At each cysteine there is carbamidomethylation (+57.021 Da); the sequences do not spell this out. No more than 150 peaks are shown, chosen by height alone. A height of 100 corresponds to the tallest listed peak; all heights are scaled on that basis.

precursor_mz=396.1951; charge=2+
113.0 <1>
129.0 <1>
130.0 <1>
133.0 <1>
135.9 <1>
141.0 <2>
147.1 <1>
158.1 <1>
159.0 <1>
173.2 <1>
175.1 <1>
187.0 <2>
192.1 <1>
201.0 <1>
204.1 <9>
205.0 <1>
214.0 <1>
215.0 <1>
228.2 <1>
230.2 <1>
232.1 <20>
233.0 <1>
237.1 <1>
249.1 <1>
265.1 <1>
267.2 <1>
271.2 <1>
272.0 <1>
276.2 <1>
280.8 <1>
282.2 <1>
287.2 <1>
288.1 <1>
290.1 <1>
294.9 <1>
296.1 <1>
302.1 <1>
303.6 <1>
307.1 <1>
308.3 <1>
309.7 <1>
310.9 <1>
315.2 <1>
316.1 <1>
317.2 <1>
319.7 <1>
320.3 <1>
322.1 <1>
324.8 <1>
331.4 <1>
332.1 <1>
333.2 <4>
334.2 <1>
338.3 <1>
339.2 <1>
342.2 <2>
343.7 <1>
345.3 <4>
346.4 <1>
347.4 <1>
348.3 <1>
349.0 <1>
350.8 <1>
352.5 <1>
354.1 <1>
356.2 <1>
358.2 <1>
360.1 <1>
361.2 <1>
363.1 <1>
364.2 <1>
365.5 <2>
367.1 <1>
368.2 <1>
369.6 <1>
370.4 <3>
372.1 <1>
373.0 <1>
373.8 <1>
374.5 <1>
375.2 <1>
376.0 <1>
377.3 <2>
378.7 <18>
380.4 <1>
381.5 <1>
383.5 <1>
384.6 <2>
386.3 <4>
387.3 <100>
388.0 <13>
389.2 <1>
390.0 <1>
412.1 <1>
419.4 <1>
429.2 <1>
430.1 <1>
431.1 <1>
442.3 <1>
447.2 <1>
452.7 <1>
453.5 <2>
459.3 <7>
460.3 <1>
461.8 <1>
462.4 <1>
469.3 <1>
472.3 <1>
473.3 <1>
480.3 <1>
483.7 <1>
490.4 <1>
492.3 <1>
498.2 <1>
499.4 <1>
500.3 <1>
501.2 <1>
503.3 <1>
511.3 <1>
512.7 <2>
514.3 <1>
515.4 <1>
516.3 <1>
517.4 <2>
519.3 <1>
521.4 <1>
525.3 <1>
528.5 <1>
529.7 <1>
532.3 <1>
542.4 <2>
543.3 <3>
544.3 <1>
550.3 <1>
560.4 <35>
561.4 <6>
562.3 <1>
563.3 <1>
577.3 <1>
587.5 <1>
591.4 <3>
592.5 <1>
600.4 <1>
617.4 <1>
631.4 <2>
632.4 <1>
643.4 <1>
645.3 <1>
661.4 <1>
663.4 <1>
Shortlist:
  CATNIGR	99%
Molecular formula: C30H54N12O11S
Cleavages seen: 3 of 6
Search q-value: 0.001
Protein match: AP-3 complex subunit beta-2 (Ap3b2, Q9JME5)
Organism: Mus musculus
Stretches of unproven order: C1-A2, I5-R7
What each peak is: 345.3 -> y3 | 459.3 -> y4 | 560.4 -> y5 | 333.2 -> b3 | 204.1 -> a2 | 232.1 -> b2 or y2 | 387.3 -> parent-H2O^2 | 388.0 -> parent-NH3^2 | 460.3 -> y4 iso1 | 561.4 -> y5 iso1

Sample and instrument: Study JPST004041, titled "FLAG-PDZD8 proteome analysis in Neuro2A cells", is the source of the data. Species: Mus musculus. Sample details: strain: Neuro2A; material: cells; extract: anti-FLAG immunoprecipitate, SDS-PAGE. Proteolytic enzyme: trypsin. MS instrument: LTQ Orbitrap. Low-resolution MS/MS; allow 0.5 m/z on fragment masses.